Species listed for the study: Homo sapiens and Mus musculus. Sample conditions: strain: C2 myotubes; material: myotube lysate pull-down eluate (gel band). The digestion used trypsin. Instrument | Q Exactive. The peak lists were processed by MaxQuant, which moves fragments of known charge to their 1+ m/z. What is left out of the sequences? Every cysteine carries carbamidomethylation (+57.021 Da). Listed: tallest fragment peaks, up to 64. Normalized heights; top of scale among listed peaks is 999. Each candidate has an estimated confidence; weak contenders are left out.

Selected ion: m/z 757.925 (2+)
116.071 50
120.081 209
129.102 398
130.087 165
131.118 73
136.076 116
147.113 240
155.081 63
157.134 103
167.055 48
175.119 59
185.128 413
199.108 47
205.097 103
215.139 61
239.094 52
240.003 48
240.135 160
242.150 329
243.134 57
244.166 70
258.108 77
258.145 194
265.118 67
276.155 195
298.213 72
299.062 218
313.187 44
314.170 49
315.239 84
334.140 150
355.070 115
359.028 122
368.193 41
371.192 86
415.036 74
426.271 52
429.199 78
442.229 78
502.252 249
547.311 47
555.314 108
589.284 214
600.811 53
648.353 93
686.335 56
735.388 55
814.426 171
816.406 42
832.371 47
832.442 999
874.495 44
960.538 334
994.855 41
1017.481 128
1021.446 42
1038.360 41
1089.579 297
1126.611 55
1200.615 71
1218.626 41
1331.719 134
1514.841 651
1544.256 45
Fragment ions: 147.113 (y1), 276.155 (y2), 547.311 (y5), 648.353 (y6), 735.388 (y7), 832.442 (y8), 960.538 (y9), 1089.579 (y10), 185.128 (b2), 298.213 (b3), 426.271 (b4), 555.314 (b5), 1126.611 (b11), 129.102 (y1-18), 130.087 (y1-17), 258.145 (y2-18), 814.426 (y8-18), 1200.615 (y11-17), 600.811 (y11-17^2+), 157.134 (a2), 1514.841 (precursor), 215.139 (int. TL), 242.150 (int. LQ), 243.134 (int. LE), 258.108 (int. QE), 313.187 (int. ALQ), 371.192 (int. LQE), 442.229 (int. ALQE)
Sequence: LALQEKPSTGTLEK
ID confidence: 99%
Modifications: none | Elemental formula: C66H115N17O23 | Share of listed intensity explained: 63% | Backbone bonds with an ion: 11 of 13 | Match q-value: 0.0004 | Source protein: Glypican-1 (Gpc1, Q9QZF2) | Location: 363-376 | Precursor neutral mass: 1513.835 Da